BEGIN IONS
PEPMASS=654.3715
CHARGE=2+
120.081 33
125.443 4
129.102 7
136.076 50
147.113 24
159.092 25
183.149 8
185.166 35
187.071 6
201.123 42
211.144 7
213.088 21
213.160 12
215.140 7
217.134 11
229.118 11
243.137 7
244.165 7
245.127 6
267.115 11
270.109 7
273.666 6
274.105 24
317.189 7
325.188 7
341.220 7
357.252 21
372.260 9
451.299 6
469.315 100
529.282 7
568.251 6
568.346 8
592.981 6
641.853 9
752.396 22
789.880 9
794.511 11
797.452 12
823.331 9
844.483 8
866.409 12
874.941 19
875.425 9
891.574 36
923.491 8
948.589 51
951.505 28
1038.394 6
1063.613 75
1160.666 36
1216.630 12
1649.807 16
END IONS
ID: FPDGPPLLNPIK
Conf.: near certain
Modifications: none | Elemental formula: C63H98N14O16 | Calculated monoisotopic mass: 1306.7285 Da | Error: -0.1 ppm | Backbone bonds with an ion: 7 of 11 | Organism: Trichoplusia ni
Peak labels: imm. F (120.081), y1-H2O (129.102), y1 (147.113), a2 (217.134), b2 (245.127), int(PDG) (270.109), int(LNP) (325.188), int(LLN) (341.220), y3 (357.252), y7 (794.511), y8 (891.574), y9 (948.589), b9 (951.505), y10 (1063.613), y11 (1160.666)

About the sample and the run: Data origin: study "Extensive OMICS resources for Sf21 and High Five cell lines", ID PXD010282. Organisms in this study: Spodoptera frugiperda and Trichoplusia ni. Conditions of this sample: strain: High Five; material: cells; extract: tryptic peptides, high pH reversed-phase prefractionated; method: MaxQuant Andromeda peak list, HCD FTMS. Peptides were generated by digestion with trypsin. The peak lists were processed by MaxQuant, which moves fragments of known charge to their 1+ m/z.